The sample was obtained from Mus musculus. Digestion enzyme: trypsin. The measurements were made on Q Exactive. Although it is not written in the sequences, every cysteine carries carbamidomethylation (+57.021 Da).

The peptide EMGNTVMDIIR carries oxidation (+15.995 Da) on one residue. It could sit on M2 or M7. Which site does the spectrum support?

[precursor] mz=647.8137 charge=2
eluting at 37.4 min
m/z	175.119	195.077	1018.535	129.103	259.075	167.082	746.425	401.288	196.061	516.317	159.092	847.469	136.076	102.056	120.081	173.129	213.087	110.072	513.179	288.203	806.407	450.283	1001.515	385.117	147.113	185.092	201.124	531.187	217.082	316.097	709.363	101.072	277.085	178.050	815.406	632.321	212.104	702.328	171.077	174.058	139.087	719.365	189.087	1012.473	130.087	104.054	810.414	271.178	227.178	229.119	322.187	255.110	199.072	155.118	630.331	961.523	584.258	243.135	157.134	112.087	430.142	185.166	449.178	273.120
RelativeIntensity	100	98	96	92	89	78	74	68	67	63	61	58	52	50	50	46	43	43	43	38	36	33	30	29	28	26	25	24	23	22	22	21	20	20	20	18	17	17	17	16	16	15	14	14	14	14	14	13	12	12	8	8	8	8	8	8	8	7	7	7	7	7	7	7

Localized to M2: EM[Oxidation]GNTVMDIIR. Take y6 at 746.425, y7 at 847.469 and y9 at 1018.535: this evidence fits M2 and not M7.

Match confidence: 0.99
Peak assignments:
175.119	y1
288.203	y2
401.288	y3
516.317	y4
746.425	y6
847.469	y7
961.523	y8
1018.535	y9
277.085	b2
271.178	y2-NH3
630.331	y5-NH3
1001.515	y9-NH3
213.087	b2-CH4SO
259.075	b2-H2O
316.097	b3-H2O
430.142	b4-H2O
531.187	b5-H2O
102.056	a1
255.110	internal GNT-H2O
273.120	internal GNT
104.054	imm(M)
112.087	imm(R-NH3)